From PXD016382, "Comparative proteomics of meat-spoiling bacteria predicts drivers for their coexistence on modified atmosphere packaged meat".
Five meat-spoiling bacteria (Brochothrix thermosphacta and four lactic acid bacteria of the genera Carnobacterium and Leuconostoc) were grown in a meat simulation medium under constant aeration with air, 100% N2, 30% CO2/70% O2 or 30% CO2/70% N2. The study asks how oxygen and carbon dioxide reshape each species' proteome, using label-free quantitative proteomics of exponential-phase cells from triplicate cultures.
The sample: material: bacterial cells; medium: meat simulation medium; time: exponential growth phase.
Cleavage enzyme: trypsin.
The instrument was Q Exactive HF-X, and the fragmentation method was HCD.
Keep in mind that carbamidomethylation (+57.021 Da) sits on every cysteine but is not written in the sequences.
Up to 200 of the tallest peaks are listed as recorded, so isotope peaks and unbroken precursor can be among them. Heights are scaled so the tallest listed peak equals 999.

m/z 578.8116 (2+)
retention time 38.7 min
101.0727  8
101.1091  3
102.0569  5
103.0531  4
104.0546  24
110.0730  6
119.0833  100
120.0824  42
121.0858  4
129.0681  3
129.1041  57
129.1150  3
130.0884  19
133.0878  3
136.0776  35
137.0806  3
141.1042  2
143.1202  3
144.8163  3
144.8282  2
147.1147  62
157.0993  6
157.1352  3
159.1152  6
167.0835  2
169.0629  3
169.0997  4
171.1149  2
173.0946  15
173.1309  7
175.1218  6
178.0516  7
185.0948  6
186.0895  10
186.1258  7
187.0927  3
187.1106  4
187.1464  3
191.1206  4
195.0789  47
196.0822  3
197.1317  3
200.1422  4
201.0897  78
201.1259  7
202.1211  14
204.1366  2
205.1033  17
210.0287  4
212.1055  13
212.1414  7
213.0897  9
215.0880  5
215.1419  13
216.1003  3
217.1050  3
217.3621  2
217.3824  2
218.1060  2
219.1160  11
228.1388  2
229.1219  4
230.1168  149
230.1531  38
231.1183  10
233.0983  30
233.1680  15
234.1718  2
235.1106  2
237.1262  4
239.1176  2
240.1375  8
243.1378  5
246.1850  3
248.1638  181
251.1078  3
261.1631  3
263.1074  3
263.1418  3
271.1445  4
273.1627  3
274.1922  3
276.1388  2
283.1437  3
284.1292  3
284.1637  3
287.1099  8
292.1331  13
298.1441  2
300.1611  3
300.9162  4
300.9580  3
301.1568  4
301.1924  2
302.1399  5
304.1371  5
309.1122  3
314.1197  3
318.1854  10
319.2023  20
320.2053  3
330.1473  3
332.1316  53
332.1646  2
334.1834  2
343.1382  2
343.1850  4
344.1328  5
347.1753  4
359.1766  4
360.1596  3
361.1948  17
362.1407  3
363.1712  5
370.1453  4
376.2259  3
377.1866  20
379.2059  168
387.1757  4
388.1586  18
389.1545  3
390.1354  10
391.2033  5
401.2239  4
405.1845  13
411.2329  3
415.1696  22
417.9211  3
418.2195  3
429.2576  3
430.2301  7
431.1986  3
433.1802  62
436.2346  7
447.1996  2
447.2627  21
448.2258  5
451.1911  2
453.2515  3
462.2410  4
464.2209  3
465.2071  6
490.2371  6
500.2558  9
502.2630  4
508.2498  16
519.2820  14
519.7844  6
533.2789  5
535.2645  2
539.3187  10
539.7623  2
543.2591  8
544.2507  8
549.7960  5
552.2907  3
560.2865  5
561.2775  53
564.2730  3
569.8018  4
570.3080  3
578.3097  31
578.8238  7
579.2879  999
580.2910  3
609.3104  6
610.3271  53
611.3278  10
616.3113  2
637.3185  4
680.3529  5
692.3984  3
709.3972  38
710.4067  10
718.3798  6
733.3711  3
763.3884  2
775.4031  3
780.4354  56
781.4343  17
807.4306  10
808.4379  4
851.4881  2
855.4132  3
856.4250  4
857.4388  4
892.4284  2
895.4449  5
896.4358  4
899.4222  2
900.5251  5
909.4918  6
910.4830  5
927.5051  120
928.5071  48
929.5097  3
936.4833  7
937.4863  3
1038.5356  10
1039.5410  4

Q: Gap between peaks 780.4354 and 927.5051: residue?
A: The interval measures 147.0697 and matches phenylalanine (F), residue mass 147.0684.

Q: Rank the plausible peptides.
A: TQFAVYQATK, secure

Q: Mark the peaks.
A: 101.0727 immonium Q, 101.1091 immonium K, 120.0824 immonium F, 121.0858 immonium F iso1, 129.1041 y1-18, 130.0884 y1-17, 136.0776 immonium Y, 137.0806 immonium Y iso1, 143.1202 int(AV-28), 147.1147 y1, 171.1149 int(AV), 173.0946 int(AT), 191.1206 int(FA-28), 202.1211 a2, 212.1055 b2-18, 213.0897 b2-17, 219.1160 int(FA), 230.1168 b2, 230.1531 y2-18, 231.1183 b2 iso1, 248.1638 y2, 263.1418 int(VY), 276.1388 int(QF), 283.1437 int(QAT-18), 292.1331 int(YQ), 301.1568 int(QAT), 301.1924 y3-18, 318.1854 int(FAV), 319.2023 y3, 320.2053 y3 iso1, 334.1834 int(AVY), 347.1753 int(QFA), 359.1766 b3-18, 360.1596 b3-17, 363.1712 int(YQA), 377.1866 b3, 391.2033 int(VYQ), 431.1986 b4-17, 447.2627 y4, 448.2258 b4, 462.2410 int(AVYQ), 464.2209 int(YQAT), 519.2820 y9-18^2, 519.7844 y9-18^2 iso1, 569.8018 precursor-18^2, 570.3080 precursor-18^2 iso1, 610.3271 y5, 611.3278 y5 iso1, 709.3972 y6, 710.4067 y6 iso1, 780.4354 y7, 781.4343 y7 iso1, 892.4284 b8-17, 909.4918 y8-18, 910.4830 y8-17, 927.5051 y8, 928.5071 y8 iso1, 929.5097 y8 iso2, 1038.5356 y9-17, 1039.5410 y9-17 iso1

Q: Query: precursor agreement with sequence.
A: Calculated m/z 578.8035 implies an error of +14.0 ppm.

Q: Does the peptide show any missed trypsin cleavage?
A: Missed cleavages: none.

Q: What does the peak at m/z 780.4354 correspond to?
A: The ion at m/z 780.4354 is y7, corresponding to the last 7 residues (AVYQATK), charge 1+.

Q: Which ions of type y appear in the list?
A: y1, y2, y3, y4, y5, y6, y7 and y8.